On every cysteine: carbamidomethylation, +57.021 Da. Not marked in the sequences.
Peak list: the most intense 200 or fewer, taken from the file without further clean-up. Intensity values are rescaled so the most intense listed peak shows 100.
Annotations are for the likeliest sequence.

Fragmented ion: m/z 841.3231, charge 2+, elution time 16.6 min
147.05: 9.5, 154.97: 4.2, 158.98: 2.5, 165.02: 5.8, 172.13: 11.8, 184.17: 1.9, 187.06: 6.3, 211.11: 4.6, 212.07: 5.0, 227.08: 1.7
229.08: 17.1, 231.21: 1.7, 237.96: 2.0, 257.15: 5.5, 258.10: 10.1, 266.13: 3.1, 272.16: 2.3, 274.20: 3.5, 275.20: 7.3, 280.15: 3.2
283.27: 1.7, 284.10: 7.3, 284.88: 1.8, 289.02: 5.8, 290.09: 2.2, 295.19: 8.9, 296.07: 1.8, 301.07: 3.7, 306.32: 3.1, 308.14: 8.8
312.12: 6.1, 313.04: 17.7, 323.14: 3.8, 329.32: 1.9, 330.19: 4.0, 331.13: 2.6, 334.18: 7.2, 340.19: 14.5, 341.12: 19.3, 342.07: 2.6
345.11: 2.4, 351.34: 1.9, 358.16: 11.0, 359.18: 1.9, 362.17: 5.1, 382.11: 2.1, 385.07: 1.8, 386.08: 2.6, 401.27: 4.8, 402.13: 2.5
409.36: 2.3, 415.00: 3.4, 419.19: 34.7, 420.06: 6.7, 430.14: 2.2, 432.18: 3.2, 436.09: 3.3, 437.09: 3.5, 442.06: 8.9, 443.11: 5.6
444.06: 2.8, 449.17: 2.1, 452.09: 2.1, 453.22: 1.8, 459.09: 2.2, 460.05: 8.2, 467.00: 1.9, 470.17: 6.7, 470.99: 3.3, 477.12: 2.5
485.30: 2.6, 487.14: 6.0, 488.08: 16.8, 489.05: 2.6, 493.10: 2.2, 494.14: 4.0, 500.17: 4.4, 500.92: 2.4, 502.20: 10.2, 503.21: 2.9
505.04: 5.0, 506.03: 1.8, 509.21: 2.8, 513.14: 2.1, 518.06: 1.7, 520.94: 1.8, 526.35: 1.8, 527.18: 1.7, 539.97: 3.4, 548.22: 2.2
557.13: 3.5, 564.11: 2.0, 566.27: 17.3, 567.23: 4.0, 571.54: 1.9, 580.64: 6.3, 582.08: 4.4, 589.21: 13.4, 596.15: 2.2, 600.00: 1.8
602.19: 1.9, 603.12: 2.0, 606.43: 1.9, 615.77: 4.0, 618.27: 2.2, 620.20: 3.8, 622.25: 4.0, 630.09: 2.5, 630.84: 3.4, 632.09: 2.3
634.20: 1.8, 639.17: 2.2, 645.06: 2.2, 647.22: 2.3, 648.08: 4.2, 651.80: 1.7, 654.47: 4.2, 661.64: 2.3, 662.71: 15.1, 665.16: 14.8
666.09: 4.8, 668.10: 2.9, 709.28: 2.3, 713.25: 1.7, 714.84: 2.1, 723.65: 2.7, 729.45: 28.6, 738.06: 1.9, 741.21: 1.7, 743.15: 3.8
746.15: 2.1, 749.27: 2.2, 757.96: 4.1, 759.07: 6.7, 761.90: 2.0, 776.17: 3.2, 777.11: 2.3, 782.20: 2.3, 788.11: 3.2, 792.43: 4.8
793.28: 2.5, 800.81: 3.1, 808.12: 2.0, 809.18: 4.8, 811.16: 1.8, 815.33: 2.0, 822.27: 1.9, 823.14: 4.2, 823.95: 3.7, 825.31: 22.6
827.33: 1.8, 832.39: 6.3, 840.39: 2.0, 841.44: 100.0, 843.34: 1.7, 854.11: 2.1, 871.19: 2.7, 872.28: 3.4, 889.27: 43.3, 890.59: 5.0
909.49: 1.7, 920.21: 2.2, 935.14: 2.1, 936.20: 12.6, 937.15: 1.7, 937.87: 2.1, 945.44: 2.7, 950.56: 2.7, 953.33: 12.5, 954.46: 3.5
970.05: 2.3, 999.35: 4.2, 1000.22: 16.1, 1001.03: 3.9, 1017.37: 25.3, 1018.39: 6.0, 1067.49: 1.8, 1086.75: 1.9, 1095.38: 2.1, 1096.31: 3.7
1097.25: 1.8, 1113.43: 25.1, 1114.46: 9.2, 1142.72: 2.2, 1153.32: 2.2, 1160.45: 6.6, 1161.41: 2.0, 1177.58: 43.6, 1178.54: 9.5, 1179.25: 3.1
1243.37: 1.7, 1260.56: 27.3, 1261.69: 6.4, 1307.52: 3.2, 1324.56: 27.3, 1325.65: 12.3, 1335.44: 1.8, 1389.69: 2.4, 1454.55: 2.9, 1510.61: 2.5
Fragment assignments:
mz,ion
147.05,y1
154.97,b2-NH3
172.13,b2
211.11,b3-H2O
212.07,b3-NH3
229.08,b3
257.15,y2-H2O
275.20,y2
330.19,a4
340.19,b4-H2O
341.12,b4-NH3
358.16,b4
359.18,b4 iso1
362.17,y3
401.27,y4-H2O
419.19,y4
420.06,y4 iso1
487.14,b5-H2O
548.22,y5-H2O
566.27,y5
567.23,y5 iso1
589.21,y9(2+)
647.22,b6-H2O
662.71,y10(2+)
665.16,b6
666.09,b6 iso1
729.45,y6
832.39,parent-H2O(2+)
889.27,y7
953.33,b8
954.46,b8 iso1
1017.37,y8
1018.39,y8 iso1
1160.45,y9-NH3
1161.41,y9-NH3 iso1
1177.58,y9
1178.54,y9 iso1
1307.52,y10-NH3
1324.56,y10
1325.65,y10 iso1
1510.61,y12
Likeliest peptide: GNGEFCQCYM(+15.99)GSQK
Match confidence: 0.99
Calculated mass: 1680.6331 Da; Precursor error: -0.8 ppm; Matched intensity: 40%; Backbone bonds with an ion: 12 of 13; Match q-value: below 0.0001; Protein's organism: Homo sapiens; Order taken from the database: G1-N2

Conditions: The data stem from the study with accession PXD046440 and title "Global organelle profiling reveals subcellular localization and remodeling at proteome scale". The study's record names Homo sapiens and Human coronavirus OC43. The study maps the subcellular location of human proteins by immuno-capture of organelles and subcellular structures from HEK293 cells carrying CRISPR-introduced endogenous tags, followed by mass spectrometry. It also profiles how protein localization changes after infection with coronavirus OC43. A centrifugation-based nuclear/organelle/cytosol fractionation complements the immunoprecipitations. The sample: strain: HEK293; material: cells. The proteins were cleaved with trypsin. Fragmentation by HCD; spectra measured on Orbitrap Fusion Lumos. Fragment masses are of low resolution, good to about 0.5 m/z.